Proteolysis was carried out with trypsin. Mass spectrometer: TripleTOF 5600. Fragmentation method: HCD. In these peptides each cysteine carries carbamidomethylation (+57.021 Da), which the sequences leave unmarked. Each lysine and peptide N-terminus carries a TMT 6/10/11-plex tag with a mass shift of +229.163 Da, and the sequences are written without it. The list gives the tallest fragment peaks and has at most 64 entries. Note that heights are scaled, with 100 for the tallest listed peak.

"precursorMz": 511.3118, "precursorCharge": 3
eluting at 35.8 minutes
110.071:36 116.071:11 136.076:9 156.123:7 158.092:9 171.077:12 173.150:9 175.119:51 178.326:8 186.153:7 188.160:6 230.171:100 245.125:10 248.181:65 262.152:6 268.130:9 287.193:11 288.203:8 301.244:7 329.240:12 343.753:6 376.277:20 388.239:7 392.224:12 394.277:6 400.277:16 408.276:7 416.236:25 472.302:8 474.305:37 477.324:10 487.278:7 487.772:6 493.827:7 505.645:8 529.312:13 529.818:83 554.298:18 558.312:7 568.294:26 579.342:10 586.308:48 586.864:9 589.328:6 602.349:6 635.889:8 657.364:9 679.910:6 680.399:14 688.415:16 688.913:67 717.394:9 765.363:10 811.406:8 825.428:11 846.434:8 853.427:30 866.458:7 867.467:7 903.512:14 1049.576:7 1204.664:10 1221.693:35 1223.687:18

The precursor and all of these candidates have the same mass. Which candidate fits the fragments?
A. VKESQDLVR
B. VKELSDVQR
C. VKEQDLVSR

Candidate C: VKEQDLVSR.

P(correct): 0.99
Marked peaks: 158.09 = y(1)-NH3 | 175.12 = y(1) | 230.17 = cleaved tag | 245.13 = y(2)-NH3 | 262.15 = y(2) | 301.24 = a(1) | 329.24 = b(1) | 343.75 = b(2)^2 | 408.28 = b(3)^2 | 472.30 = b(4)^2 | 474.31 = y(4) | 529.82 = b(5)^2 | 589.33 = y(5) | 602.35 = y(8)^2 | 635.89 = b(7)^2 | 717.39 = y(6) | 846.43 = y(7)